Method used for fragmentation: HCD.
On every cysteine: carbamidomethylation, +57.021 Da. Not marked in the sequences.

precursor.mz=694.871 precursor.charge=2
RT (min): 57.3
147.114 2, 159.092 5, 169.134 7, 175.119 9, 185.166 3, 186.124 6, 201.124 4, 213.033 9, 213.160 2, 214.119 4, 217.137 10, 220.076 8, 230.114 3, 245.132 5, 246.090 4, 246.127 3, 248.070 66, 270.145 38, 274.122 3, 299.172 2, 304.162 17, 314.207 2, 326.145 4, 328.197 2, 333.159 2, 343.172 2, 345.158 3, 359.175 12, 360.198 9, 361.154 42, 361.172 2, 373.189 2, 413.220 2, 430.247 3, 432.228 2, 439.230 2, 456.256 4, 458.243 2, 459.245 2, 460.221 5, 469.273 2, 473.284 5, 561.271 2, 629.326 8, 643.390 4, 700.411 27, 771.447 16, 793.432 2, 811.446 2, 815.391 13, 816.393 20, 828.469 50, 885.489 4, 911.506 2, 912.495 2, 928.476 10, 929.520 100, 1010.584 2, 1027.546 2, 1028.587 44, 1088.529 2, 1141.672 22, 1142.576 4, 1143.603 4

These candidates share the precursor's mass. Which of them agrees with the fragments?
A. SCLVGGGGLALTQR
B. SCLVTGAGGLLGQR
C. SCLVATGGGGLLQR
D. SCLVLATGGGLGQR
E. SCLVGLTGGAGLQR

B: SCLVTGAGGLLGQR. The number of matched b and y ions is 7 for A, 14 for B, 9 for C, 9 for D and 8 for E.

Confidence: 99%
Peaks accounted for:
  175.119 y1
  185.166 int LV-CO
  201.124 int VT
  213.160 int LV
  220.076 a2
  230.114 int TGA
  246.127 int CL-CO
  248.070 b2
  274.122 int CL
  299.172 int LGQ
  314.207 int LVT
  333.159 a3
  343.172 y3-NH3
  360.198 y3
  361.154 b3
  373.189 int CLV
  432.228 a4
  456.256 y4-NH3
  460.221 b4
  473.284 y4
  561.271 b5
  643.390 y6
  700.411 y7
  771.447 y8
  811.446 y9-NH3
  828.469 y9
  911.506 y10-H2O
  912.495 y10-NH3
  929.520 y10
  1010.584 y11-H2O
  1028.587 y11
  1141.672 y12